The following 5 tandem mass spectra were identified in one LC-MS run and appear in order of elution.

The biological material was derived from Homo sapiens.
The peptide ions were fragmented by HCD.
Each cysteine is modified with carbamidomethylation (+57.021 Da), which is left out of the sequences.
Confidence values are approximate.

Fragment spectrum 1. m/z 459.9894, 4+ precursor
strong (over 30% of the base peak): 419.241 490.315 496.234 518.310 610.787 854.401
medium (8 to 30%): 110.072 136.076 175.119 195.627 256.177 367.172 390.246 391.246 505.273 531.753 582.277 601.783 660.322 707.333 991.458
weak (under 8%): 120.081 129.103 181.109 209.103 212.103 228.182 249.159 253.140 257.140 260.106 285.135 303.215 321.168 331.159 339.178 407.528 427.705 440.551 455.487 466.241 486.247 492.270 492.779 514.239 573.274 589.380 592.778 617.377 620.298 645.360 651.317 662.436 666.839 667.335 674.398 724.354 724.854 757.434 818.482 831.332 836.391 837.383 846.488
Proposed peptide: RVYVVGTAHFSDDSKR [very strong, 99%]
Modified residues: none
Protein match: TraB domain-containing protein (TRABD, Q9H4I3)
Residues: 74-89
Order not shown by the fragments: R1-V2
Fragment ions: 518.310 = b4, 610.787 = y11++, 419.241 = b3, 854.401 = y7, 490.315 = a4, 496.234 = y8++, 195.627 = y3++, 707.333 = y6, 660.322 = y12++, 601.783 = y11-H2O++, 110.072 = immonium H, 391.246 = a3, 175.119 = y1, 390.246 = y3, 531.753 = y9++, 256.177 = b2, 582.277 = y10++, 136.076 = immonium Y, 505.273 = y4, 991.458 = y8, 367.172 = int. GTAH, 651.317 = y12-H2O++, 846.488 = b8, 724.854 = b13++ iso1, 724.354 = b13++, 617.377 = b5, 209.103 = int. AH, 674.398 = b6, 620.298 = y5, 253.140 = y4++, 303.215 = y2, 407.528 = y11+++, 285.135 = int. HF, 120.081 = immonium F, 228.182 = a2, 667.335 = b12++ iso1, 427.705 = y7++, 589.380 = a5, 257.140 = int. HF-CO, 331.159 = y8+++, 573.274 = y10-H2O++, 666.839 = b12++, 757.434 = b7-H2O, 455.487 = p-H2O++++, 181.109 = int. AH-CO, 836.391 = y7-H2O, 440.551 = y12+++

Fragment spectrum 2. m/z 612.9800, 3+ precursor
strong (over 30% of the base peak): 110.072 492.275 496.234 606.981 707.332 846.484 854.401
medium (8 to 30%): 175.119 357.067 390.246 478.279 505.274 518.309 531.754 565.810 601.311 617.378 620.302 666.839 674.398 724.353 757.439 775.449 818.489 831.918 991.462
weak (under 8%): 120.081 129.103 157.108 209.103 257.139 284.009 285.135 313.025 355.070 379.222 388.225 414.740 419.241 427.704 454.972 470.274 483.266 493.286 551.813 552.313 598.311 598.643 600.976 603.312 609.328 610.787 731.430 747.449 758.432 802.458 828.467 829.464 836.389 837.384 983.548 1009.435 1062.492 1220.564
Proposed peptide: RVYVVGTAHFSDDSKR [very strong, 99%]
Modified residues: none
Protein match: TraB domain-containing protein (TRABD, Q9H4I3)
Residues: 74-89
Order not shown by the fragments: R1-Y3, S14-K15
Fragment ions: 854.401 = y7, 846.484 = b8, 707.332 = y6, 110.072 = immonium H, 492.275 = b9++, 496.234 = y8++, 606.981 = p-H2O+++, 818.489 = a8, 390.246 = y3, 175.119 = y1, 991.462 = y8, 775.449 = b7, 505.274 = y4, 565.810 = b10++, 674.398 = b6, 518.309 = b4, 757.439 = b7-H2O, 620.302 = y5, 724.353 = b13++, 617.378 = b5, 831.918 = b15++, 666.839 = b12++, 531.754 = y9++, 983.548 = b9, 285.135 = int. HF, 414.740 = b8-H2O++, 379.222 = b7-H2O++, 610.787 = y11++, 829.464 = b8-NH3, 828.467 = b8-H2O, 1062.492 = y9, 609.328 = b11++, 388.225 = b7++, 120.081 = immonium F, 747.449 = a7, 1220.564 = y11, 157.108 = y1-H2O, 427.704 = y7++, 209.103 = int. AH, 836.389 = y7-H2O, 257.139 = int. HF-CO, 419.241 = b3, 483.266 = b9-H2O++

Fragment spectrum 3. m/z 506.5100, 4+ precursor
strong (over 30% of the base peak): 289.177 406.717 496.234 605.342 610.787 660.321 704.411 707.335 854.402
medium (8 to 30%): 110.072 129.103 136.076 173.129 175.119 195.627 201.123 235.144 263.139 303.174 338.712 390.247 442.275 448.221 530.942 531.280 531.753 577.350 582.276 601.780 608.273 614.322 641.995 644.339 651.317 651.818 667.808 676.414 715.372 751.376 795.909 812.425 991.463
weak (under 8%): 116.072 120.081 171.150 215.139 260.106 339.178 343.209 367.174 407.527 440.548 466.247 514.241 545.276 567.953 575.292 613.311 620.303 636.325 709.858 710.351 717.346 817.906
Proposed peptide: (ac)-GSRVYVVGTAHFSDDSKR [strong, 90%]
Modified residues: acetylation on the N-terminus
Protein match: TraB domain-containing protein (TRABD, Q9H4I3)
Residues: 72-89
Order not shown by the fragments: S2-Y5, S16-K17
Fragment ions: 610.787 = y11++, 660.321 = y12++, 707.335 = y6, 854.402 = y7, 496.234 = y8++, 641.995 = y17+++, 175.119 = y1, 136.076 = immonium Y, 235.144 = int. VY-CO, 601.780 = y11-H2O++, 390.247 = y3, 531.753 = y9++, 195.627 = y3++, 582.276 = y10++, 110.072 = immonium H, 991.463 = y8, 651.818 = y12-H2O++ iso1, 263.139 = int. VY, 651.317 = y12-H2O++, 367.174 = int. GTAH, 343.209 = int. SRV, 620.303 = y5, 120.081 = immonium F, 440.548 = y12+++, 709.858 = y13++, 407.527 = y11+++

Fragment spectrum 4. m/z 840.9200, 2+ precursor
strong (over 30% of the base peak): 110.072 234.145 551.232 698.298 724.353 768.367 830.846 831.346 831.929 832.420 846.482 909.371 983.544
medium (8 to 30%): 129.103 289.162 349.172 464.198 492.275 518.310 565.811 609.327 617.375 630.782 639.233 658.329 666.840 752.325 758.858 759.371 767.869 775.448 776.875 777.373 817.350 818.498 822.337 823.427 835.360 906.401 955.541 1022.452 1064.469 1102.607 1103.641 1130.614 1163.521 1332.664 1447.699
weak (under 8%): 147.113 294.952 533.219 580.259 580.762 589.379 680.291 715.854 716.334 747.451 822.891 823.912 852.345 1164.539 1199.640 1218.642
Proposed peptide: RVYVVGTAHFSDDSK [very strong, 99%]
Modified residues: none
Protein match: TraB domain-containing protein (TRABD, Q9H4I3)
Residues: 74-88
Order not shown by the fragments: R1-V4, G6-T7
Fragment ions: 724.353 = b13++, 846.482 = b8, 551.232 = y5, 983.544 = b9, 234.145 = y2, 698.298 = y6, 768.367 = b14++ iso1, 110.072 = immonium H, 349.172 = y3, 1447.699 = b13, 666.840 = b12++, 492.275 = b9++, 617.375 = b5, 767.869 = b14++, 835.360 = y7, 1130.614 = b10, 1332.664 = b12, 1064.469 = y10, 758.858 = b14-H2O++, 565.811 = b10++, 464.198 = y4, 518.310 = b4, 775.448 = b7, 609.327 = b11++, 906.401 = y8, 129.103 = y1-H2O, 817.350 = y7-H2O, 658.329 = b12-NH3++, 147.113 = y1, 680.291 = y6-H2O, 747.451 = a7, 1199.640 = b11-H2O, 589.379 = a5, 533.219 = y5-H2O

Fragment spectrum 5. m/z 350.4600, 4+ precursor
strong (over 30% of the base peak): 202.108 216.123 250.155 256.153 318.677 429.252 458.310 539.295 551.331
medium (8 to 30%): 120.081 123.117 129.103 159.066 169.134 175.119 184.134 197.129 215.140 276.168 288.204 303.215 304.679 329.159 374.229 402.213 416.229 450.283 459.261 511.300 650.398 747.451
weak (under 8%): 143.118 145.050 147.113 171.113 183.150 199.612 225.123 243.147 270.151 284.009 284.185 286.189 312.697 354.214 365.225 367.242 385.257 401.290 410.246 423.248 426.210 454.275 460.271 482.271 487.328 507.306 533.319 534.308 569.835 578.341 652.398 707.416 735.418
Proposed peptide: LGDRPIPVTFKR [very strong, 99%]
Modified residues: none
Protein match: TraB domain-containing protein (TRABD, Q9H4I3)
Residues: 188-199
Order not shown by the fragments: D3-P5
Fragment ions: 551.331 = y4, 539.295 = b5, 429.252 = y11+++, 175.119 = y1, 511.300 = a5, 650.398 = y5, 450.283 = y3, 120.081 = immonium F, 197.129 = int. PV, 747.451 = y6, 374.229 = y6++, 169.134 = int. PV-CO, 276.168 = y4++, 329.159 = int. GDR, 303.215 = y2, 143.118 = a2, 482.271 = int. DRPI, 426.210 = int. GDRP, 270.151 = b5++, 365.225 = y6-H2O++, 171.113 = b2, 534.308 = y4-NH3, 533.319 = y4-H2O, 286.189 = y2-NH3, 410.246 = y10+++